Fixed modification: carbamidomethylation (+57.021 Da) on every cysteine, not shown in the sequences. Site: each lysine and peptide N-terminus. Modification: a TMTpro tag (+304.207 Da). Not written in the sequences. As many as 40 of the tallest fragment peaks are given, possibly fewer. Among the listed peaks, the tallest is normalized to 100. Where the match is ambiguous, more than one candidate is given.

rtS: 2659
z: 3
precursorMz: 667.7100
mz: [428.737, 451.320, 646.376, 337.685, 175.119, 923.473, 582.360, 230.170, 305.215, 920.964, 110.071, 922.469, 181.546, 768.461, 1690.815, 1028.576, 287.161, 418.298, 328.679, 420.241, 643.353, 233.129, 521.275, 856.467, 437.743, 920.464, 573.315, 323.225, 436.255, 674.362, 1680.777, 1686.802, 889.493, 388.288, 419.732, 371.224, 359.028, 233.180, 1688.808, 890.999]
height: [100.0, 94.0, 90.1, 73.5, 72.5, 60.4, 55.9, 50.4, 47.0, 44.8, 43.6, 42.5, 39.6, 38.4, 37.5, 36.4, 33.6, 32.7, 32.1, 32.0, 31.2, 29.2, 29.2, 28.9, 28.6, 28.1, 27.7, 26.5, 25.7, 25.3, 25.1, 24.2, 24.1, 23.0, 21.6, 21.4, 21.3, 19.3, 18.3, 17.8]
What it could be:
1. MHTISVPYSVMK: 99%
Modifications: only the fixed ones; Mass error: -0.1 ppm; Share of listed intensity explained: 44%; Cleavages seen: 8 of 11; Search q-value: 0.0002; From protein: Disco-interacting protein 2 homolog B (Dip2b, Q3UH60); Neutral mass: 2000.108 Da; Order not shown by the fragments: I4-S5, P7-Y8, S9-V10
Fragment assignments: 451.320: y1, 582.360: y2, 768.461: y4, 1028.576: y6, 436.255: b1, 573.315: b2, 287.161: b2++, 674.362: b3, 337.685: b3++, 437.743: b5++, 328.679: b3-H2O++, 856.467: b5-H2O, 428.737: b5-H2O++, 110.071: imm(H), 305.215: cleaved tag

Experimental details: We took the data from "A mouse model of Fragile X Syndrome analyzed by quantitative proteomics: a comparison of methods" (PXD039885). The biological material was derived from Mus musculus. Recorded for this sample: material: cerebellum; tmt mix: wild type and Fmr1 knockout. The digestion used trypsin. MS/MS on Orbitrap Eclipse, fragmentation by HCD.